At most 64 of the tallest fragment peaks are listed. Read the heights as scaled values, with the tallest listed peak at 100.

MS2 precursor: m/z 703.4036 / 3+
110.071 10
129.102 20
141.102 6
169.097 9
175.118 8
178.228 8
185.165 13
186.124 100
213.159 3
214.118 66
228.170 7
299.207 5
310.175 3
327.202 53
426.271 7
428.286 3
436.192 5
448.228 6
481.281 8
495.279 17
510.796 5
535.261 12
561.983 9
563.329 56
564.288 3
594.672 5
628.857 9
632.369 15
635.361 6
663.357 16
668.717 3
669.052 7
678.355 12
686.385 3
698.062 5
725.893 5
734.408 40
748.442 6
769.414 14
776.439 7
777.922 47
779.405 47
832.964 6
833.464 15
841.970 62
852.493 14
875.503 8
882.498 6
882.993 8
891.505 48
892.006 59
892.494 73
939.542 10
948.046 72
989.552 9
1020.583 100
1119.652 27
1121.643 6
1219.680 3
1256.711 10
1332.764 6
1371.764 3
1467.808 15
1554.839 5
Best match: NVLVKSPNHVKITDFGLAR, confident
Mods: none
Error: -0.6 ppm
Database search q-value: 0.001
Precursor neutral mass: 2107.189 Da
What each peak is: Imm-H = 110.071, y(1) = 175.118, internal VL-CO = 185.165, a(2) = 186.124, internal VL = 213.159, b(2) = 214.118, internal VK = 228.170, a(3) = 299.207, b(3)-NH3 = 310.175, b(3) = 327.202, b(4) = 426.271, internal LVKS = 428.286, internal SPNH = 436.192, internal PNHV = 448.228, b(9)++ = 495.279, y(9)++ = 510.796, y(5) = 563.329, y(16)+++ = 594.672, y(11)++ = 628.857, y(17)+++ = 632.369, y(6) = 678.355, y(13)-NH3++ = 725.893, y(13)++ = 734.408, y(14)-NH3++ = 769.414, y(14)++ = 777.922, y(7) = 779.405, y(15)-H2O++ = 832.964, y(15)-NH3++ = 833.464, y(15)++ = 841.970, b(8) = 852.493, y(16)-H2O++ = 882.498, y(16)-NH3++ = 882.993, y(16)++ = 891.505, y(16)++ isotope = 892.006, y(8) = 892.494, y(17)++ = 948.046, b(9) = 989.552, y(9) = 1020.583, y(10) = 1119.652, y(11) = 1256.711, y(13) = 1467.808, y(14) = 1554.839

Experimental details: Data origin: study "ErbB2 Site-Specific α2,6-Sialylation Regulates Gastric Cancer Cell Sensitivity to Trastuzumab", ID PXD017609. In terms of species, the sample is from Homo sapiens. Recorded for this sample: material: ErbB2 immunoprecipitate, gel band. enzyme=trypsin. Fragmentation by HCD; spectra measured on Orbitrap Fusion.